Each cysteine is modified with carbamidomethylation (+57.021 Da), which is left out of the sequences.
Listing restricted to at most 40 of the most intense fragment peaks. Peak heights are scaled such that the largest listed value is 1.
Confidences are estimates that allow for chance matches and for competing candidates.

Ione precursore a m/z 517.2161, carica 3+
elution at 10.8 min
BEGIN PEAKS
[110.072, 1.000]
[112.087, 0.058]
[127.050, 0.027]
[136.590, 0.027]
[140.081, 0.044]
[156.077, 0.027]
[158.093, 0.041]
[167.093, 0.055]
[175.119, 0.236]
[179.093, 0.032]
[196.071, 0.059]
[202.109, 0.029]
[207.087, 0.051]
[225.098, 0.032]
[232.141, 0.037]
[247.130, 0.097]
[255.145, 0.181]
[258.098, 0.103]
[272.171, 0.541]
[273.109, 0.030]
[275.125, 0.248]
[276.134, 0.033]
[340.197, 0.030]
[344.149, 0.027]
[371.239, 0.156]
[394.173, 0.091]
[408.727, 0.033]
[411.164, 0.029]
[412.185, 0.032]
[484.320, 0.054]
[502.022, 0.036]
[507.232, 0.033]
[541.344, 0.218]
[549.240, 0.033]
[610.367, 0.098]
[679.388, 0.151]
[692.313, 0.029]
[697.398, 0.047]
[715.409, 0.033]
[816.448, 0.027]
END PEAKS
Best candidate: not identified
Observed mass: 1548.626 Da

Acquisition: For digestion, trypsin was used. The instrument was Q Exactive HF, and the fragmentation method was HCD.